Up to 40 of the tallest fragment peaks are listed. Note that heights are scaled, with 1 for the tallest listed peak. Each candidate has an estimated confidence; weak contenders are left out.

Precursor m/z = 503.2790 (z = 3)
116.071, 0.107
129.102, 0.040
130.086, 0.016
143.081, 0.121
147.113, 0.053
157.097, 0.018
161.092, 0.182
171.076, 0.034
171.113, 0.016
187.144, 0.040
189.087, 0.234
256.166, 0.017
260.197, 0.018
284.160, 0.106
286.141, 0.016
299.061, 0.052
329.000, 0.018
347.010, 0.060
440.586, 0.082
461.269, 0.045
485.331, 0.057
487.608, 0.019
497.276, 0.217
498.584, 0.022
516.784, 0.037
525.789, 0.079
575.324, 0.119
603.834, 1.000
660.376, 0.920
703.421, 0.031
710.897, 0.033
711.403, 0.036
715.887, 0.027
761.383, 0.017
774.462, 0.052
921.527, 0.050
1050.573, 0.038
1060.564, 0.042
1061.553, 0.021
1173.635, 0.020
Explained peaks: {"703.421": "y6", "774.462": "y7 +A", "921.527": "y8 +F", "461.269": "y8^2+", "1050.573": "y9 +E", "525.789": "y9^2+", "575.324": "y10^2+ +V", "603.834": "y11^2+ +G", "660.376": "y12^2+ +I", "440.586": "y12^3+", "710.897": "y13^2+ +T", "189.087": "b2 +ST", "516.784": "y9-H2O^2+", "171.076": "b2-H2O", "284.160": "b3-H2O", "161.092": "a2", "497.276": "p-H2O^3+", "171.113": "IG internal", "286.141": "GVE internal", "711.403": "y13^2+ iso1"}
Peptide call: STIGVEFATRSIQV
Confidence in the match: fairly confident
Alternatives: none in contention
Modifications: none; Molecular formula: C66H110N18O22; Matched intensity: 81%; Backbone bonds with an ion: 8 of 13; Observed mass: 1506.815 Da; Stretches of unproven order: T9-V14

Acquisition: The biological source of the sample is Homo sapiens. Which fragmentation method? HCD.